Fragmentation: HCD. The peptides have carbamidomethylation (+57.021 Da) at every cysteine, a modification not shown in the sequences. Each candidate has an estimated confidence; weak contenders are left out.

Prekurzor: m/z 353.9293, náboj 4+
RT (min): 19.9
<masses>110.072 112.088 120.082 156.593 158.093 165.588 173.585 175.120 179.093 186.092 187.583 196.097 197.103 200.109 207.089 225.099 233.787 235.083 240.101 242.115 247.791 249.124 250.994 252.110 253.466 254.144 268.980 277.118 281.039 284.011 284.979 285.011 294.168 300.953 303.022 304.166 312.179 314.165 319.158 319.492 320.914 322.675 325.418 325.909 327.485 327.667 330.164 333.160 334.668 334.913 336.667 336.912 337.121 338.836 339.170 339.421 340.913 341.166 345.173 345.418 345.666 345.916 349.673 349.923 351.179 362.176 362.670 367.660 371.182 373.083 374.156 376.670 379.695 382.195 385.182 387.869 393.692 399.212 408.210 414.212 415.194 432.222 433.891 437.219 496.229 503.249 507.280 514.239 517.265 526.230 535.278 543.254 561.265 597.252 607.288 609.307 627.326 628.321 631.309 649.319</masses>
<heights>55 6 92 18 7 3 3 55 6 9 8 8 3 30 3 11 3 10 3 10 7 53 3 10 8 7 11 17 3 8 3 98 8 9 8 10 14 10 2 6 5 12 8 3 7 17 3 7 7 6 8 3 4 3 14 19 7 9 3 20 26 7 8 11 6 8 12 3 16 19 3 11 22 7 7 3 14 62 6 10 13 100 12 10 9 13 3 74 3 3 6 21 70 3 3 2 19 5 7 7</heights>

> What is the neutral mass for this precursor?
Multiplying (m/z − 1.00728) by 4 gives a neutral mass of 1411.688 Da.

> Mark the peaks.
ion	m/z
y1	175.120
y2	312.179
y2²⁺	156.593
y3	399.212
y3²⁺	200.109
y4	514.239
y5	627.326
y5²⁺	314.165
y9²⁺	503.249
y10³⁺	387.869
y11⁴⁺	325.418
b2	252.110
b3	408.210
b6	649.319
b7²⁺	393.692
b9³⁺	338.836
y1-NH3	158.093
y2-H2O	294.168
y4-H2O	496.229
y5-H2O	609.307
b2-NH3	235.083
b3-NH3²⁺	196.097
b6-H2O	631.309
b7-NH3²⁺	385.182
precursor-NH3⁴⁺	349.673
int(PGS)	242.115
int(PGSHLD)	607.288
immonium H	110.072
immonium R-NH3	112.088
precursor-NH3⁴⁺ iso1	349.923

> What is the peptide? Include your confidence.
NHRPGSHLDSHR (99%)